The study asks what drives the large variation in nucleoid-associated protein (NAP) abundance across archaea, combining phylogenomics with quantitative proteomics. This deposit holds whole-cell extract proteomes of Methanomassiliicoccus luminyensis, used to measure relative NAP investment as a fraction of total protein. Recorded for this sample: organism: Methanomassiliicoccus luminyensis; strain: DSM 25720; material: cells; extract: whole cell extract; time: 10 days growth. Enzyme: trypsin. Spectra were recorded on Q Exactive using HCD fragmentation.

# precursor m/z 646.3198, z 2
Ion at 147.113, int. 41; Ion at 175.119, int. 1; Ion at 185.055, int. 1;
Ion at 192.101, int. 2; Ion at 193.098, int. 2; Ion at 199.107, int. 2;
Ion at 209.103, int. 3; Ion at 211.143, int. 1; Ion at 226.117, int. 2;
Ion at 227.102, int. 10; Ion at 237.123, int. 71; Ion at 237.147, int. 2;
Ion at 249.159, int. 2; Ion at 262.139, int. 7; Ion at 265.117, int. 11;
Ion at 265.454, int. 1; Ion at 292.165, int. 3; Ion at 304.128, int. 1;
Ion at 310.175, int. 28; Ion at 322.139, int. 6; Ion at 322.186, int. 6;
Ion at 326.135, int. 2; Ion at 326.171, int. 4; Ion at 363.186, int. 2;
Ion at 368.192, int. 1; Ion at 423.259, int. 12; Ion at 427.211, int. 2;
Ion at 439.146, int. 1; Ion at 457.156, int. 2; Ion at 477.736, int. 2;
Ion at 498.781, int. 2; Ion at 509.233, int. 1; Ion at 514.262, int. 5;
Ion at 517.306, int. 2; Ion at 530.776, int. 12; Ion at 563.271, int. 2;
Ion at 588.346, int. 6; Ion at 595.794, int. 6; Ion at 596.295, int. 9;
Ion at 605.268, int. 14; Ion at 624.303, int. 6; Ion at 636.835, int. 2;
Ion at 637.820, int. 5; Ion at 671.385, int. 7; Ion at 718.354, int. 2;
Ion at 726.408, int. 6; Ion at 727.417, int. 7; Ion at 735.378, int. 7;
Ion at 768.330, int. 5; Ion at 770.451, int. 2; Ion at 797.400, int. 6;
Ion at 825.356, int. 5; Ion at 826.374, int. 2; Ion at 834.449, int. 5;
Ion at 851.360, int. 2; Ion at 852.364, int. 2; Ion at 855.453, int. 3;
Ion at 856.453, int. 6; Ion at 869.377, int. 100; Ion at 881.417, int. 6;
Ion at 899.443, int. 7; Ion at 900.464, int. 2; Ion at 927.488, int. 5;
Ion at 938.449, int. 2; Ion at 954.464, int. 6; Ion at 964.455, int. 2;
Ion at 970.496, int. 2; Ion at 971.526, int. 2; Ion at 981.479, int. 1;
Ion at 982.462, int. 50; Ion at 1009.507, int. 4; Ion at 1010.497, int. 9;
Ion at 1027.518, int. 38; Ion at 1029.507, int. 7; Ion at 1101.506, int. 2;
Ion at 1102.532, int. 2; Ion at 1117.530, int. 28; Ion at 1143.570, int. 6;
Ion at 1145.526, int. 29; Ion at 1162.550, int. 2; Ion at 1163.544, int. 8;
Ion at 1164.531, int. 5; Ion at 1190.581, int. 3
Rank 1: TYGFREDLYK
P(correct): 0.99
Modified residues: none
Mass error: +0.5 ppm
Cleavages seen: 6 of 9
Measured neutral mass: 1290.625 Da
Residues whose order the peaks leave open: F4-D7
Marked peaks: {"147.11": "y1", "310.18": "y2", "423.26": "y3", "970.50": "y7", "1027.52": "y8", "514.26": "y8(2+)", "1190.58": "y9", "595.79": "y9(2+)", "265.12": "b2", "322.14": "b3", "869.38": "b7", "982.46": "b8", "1145.53": "b9", "292.17": "y2-H2O", "1009.51": "y8-H2O", "1010.50": "y8-NH3", "304.13": "b3-H2O", "851.36": "b7-H2O", "964.46": "b8-H2O", "237.12": "a2", "954.46": "a8", "1117.53": "a9", "596.30": "y9(2+) isotope"}